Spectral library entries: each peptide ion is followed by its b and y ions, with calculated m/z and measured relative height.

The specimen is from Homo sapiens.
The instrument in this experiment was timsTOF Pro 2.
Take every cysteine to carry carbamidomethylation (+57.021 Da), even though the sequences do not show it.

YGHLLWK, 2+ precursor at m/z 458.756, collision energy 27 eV
- 446.276 (999) y3;
- 471.235 (477) b4;
- 559.360 (735) y4;
- 584.319 (889) b5;
- 696.419 (973) y5;
- 753.441 (735) y6;
- 770.398 (522) b6

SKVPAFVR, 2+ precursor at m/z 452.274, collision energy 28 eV
- 216.134 (141) b2;
- 315.203 (330) b3;
- 421.256 (178) y3;
- 492.293 (93) y4;
- 589.346 (999) y5;
- 688.414 (235) y6;
- 729.429 (229) b7

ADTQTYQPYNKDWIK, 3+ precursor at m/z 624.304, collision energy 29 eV
- 416.178 (334) b4;
- 532.282 (504) y8(2+);
- 596.311 (484) y9(2+);
- 677.843 (443) y10(2+);
- 689.398 (999) y5;
- 728.367 (576) y11(2+);
- 792.396 (402) y12(2+);
- 803.441 (348) y6;
- 808.347 (338) b7;
- 842.920 (269) y13(2+);
- 900.434 (470) y14(2+);
- 966.504 (494) y7;
- 1063.557 (280) y8;
- 1191.616 (358) y9

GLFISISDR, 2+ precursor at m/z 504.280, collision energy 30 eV
- 318.181 (349) b3;
- 377.178 (335) y3;
- 431.265 (325) b4;
- 490.262 (408) y4;
- 518.297 (221) b5;
- 577.294 (999) y5;
- 690.378 (541) y6;
- 837.446 (140) y7

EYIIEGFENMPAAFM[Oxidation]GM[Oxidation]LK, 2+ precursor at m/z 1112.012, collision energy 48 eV
- 260.197 (724) y2;
- 293.113 (579) b2;
- 406.197 (648) b3;
- 407.232 (280) y3;
- 464.254 (473) y4;
- 611.289 (497) y5;
- 648.324 (538) b5;
- 705.345 (327) b6;
- 758.358 (362) y6;
- 829.395 (999) y7;
- 852.414 (847) b7;
- 900.432 (754) y8;
- 981.456 (263) b8;
- 997.485 (642) y9;
- 1095.499 (467) b9;
- 1128.525 (286) y10;
- 1226.540 (222) b10;
- 1242.568 (467) y11;
- 1371.611 (240) y12;
- 1612.735 (374) b14